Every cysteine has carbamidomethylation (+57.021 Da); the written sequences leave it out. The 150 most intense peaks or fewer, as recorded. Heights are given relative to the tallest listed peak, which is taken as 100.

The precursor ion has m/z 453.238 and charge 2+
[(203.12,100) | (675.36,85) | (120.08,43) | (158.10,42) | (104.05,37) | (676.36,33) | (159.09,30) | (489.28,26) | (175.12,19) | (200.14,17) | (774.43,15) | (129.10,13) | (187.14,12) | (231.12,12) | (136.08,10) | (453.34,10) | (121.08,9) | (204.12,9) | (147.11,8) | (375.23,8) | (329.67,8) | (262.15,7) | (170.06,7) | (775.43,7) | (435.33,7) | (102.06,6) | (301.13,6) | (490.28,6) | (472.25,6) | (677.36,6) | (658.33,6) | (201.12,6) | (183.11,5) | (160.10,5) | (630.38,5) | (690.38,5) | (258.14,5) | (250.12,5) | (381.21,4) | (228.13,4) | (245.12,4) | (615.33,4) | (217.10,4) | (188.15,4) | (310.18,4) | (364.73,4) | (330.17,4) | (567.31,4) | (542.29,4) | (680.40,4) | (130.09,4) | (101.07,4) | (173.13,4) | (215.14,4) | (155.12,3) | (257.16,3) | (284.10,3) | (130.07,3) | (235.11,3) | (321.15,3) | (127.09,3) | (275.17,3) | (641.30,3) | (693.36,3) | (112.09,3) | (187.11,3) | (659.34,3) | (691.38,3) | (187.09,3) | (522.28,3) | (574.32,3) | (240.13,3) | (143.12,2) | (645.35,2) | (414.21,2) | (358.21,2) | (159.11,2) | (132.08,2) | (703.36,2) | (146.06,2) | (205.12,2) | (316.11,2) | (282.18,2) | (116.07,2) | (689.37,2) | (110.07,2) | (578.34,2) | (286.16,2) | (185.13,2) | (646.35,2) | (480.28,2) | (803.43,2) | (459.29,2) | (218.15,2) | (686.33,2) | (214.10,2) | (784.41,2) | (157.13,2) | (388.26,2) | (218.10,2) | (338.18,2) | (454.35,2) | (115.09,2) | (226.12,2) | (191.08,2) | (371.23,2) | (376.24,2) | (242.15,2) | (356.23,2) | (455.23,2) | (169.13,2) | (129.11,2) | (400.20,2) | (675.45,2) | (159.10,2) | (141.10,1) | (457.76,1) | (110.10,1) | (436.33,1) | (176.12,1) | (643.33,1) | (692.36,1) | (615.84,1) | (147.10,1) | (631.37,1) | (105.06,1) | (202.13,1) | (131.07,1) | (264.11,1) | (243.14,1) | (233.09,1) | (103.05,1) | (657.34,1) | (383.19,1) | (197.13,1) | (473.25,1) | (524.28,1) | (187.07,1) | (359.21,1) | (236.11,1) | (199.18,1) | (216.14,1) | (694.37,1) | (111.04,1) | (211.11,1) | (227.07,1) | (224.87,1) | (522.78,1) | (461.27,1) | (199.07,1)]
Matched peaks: y1+ +R = 175.12, y2+ +S = 262.15, y3+ +L = 375.23, y4+ +N = 489.28, y5+ +W = 675.36, y5++ = 338.18, y6+ +V = 774.43, b2+ +MV = 231.12, y2-NH3+ = 245.12, y3-NH3+ = 358.21, y4-NH3+ = 472.25, y5-NH3+ = 658.33, y5-NH3++ = 329.67, a2+ = 203.12, internal-LS-CO = 173.13, internal-LS-H2O = 183.11, internal-NL-CO = 200.14, internal-LS = 201.12, internal-NL = 228.13, internal-VW = 286.16, internal-WN = 301.13, internal-VWN = 400.20, internal-WNL = 414.21, immonium M = 104.05, immonium R-NH3 = 112.09, immonium R = 129.11, immonium W = 159.09, immonium M isotope = 105.06, immonium W isotope = 160.10, y1+ isotope = 176.12, internal-LS isotope = 202.13, a2+ isotope = 204.12, y5-NH3++ isotope = 330.17, y3-NH3+ isotope = 359.21, y3+ isotope = 376.24, y4-NH3+ isotope = 473.25, y4+ isotope = 490.28, y5-NH3+ isotope = 659.34, y5+ isotope = 676.36, y5+ 2nd isotope = 677.36, y6+ isotope = 775.43
First choice: MVWNLSR
Match probability: 99%
Could also be: none found
Modifications: none
Theoretical neutral mass: 904.4589 Da
Explained intensity: 56%
From protein: Dynein-1-beta heavy chain, flagellar inner arm I1 complex (DHC10, Q9MBF8)
Protein positions: 329-335
Taxon: Chlamydomonas reinhardtii

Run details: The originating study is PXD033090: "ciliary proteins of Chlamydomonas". This one is from Chlamydomonas reinhardtii. Experimental condition: strain: 21gr (CC-1690, mt+); genotype: wild type; material: cilia. Proteins were cut into peptides with trypsin. Measured on Q Exactive HF (HCD).